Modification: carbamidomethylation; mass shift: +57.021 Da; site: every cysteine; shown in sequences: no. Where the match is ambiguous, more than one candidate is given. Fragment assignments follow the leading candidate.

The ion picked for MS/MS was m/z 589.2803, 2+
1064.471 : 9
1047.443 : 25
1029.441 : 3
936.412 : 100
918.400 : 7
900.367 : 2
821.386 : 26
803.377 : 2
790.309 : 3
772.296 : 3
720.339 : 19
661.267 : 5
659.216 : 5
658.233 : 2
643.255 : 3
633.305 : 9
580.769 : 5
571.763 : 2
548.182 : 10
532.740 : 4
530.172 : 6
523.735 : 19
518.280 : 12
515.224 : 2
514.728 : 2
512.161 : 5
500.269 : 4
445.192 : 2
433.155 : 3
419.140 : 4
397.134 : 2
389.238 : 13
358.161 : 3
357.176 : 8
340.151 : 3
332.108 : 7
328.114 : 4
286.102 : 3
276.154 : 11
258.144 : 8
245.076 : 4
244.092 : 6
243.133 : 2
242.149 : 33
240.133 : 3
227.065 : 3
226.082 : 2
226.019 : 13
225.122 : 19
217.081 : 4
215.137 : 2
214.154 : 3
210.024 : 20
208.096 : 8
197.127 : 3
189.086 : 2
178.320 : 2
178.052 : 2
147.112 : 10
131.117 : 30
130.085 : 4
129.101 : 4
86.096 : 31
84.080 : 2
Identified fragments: 147.112: y1 +K, 276.154: y2 +E, 389.238: y3 +L, 518.280: y4 +E, 633.305: y5 +D, 720.339: y6 +S, 821.386: y7 +T, 936.412: y8 +D, 1064.471: y9 +Q, 532.740: y9++, 242.149: b2 +LQ, 357.176: b3 +D, 129.101: y1-H2O, 130.085: y1-NH3, 258.144: y2-H2O, 500.269: y4-H2O, 803.377: y7-H2O, 918.400: y8-H2O, 1047.443: y9-NH3, 523.735: y9-H2O++, 225.122: b2-NH3, 340.151: b3-NH3, 643.255: b6-NH3, 772.296: b7-NH3, 214.154: a2, 580.769: precursor-NH3++, 189.086: TS internal, 215.137: EL-CO internal, 217.081: DT internal, 227.065: DE-H2O internal, 243.133: EL internal, 244.092: QD internal, 245.076: DE internal, 332.108: SDE internal, 358.161: DEL internal, 419.140: DTSD internal, 433.155: TSDE internal, 445.192: SDEL internal, 84.080: imm(K-NH3), 86.096: imm(L/I)
Peptide candidates:
1. LQDTSDELEK (99%)
Modifications: none
Precursor error: -4.2 ppm
Matched intensity: 76%
Observed mass: 1176.546 Da
Stretches of unproven order: none

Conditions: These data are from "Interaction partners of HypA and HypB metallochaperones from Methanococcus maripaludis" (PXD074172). The biological source of the sample is Methanococcus maripaludis. Strep-tagged bait proteins purified on Strep-Tactin resin; bait-containing fractions combined and processed (some as gel bands); LC-MS/MS on Orbitrap Fusion Lumos. Experimental condition: material: Strep-Tactin affinity-purified protein complexes. The peptides come from proteins digested with trypsin. Acquisition instrument: Orbitrap Fusion Lumos.